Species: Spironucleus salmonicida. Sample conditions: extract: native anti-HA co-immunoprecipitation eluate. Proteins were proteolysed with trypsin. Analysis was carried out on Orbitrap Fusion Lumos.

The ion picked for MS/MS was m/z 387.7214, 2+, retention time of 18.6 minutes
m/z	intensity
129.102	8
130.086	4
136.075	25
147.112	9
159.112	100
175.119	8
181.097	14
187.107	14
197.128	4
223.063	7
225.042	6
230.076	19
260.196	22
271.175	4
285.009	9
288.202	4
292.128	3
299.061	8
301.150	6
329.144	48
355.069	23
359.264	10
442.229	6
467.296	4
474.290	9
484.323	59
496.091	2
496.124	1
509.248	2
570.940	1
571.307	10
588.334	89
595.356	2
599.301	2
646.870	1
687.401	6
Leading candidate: SVNDVLK
Match confidence: 99%
PTMs: none | Theoretical neutral mass: 773.4283 Da | Error: -0.1 ppm | Explained intensity: 66% | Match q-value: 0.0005 | Precursor neutral mass: 773.428 Da
Marked peaks: 129.102 y1-H2O; 130.086 y1-NH3; 147.112 y1; 159.112 a2; 187.107 b2; 230.076 internal-ND; 260.196 y2; 301.150 b3; 329.144 internal-VND; 359.264 y3; 442.229 internal-NDVL; 474.290 y4; 571.307 y5-NH3; 588.334 y5; 687.401 y6